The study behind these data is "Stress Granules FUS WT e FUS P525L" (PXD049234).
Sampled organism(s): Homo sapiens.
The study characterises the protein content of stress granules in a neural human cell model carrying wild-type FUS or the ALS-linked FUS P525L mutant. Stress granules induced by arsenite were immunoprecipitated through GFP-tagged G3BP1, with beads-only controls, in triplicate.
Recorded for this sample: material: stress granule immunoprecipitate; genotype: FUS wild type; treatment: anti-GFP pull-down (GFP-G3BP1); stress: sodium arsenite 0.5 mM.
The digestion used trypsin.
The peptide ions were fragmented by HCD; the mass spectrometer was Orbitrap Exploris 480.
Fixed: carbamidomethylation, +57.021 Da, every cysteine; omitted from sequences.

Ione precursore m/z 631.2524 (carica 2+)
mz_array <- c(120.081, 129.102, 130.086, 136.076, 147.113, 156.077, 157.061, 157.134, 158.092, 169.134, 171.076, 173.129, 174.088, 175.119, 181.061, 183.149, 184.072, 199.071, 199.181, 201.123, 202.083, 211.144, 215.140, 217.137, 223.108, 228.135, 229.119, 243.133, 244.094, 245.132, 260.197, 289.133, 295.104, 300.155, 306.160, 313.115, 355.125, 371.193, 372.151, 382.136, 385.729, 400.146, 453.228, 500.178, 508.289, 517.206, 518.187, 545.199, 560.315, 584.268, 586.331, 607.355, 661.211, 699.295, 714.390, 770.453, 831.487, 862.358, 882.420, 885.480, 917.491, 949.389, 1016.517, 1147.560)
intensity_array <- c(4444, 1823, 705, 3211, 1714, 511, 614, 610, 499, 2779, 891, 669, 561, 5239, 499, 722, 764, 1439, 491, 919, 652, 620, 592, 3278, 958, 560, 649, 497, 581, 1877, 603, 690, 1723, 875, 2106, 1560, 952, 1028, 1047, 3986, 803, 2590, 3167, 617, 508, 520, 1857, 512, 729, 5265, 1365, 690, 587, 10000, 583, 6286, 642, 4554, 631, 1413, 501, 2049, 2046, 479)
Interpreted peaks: 175.119: y(1) | 306.160: y(2) | 453.228: y(3) | 584.268: y(4) | 699.295: y(5) | 862.358: y(6) | 949.389: y(7) | 199.071: b(2) | 313.115: b(3) | 400.146: b(4) | 158.092: y(1)-NH3 | 289.133: y(2)-NH3 | 181.061: b(2)-H2O | 295.104: b(3)-H2O | 382.136: b(4)-H2O | 545.199: b(5)-H2O | 661.211: b(6)-NH3 | 171.076: a(2) | 372.151: a(4) | 174.088: int(SN-CO) | 184.072: int(SN-H2O) | 202.083: int(SN) | 120.081: immonium F | 136.076: immonium Y
ID: (pyro)-QSNSYDMFMR
Confidence: 0.99
PTMs: cyclisation to pyroglutamate on the N-terminus; Molecular formula: C53H76N14O18S2; Intensity explained: 57%; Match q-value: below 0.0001; Protein: Aspartate--tRNA ligase, cytoplasmic (DARS1, P14868); Protein's organism: Homo sapiens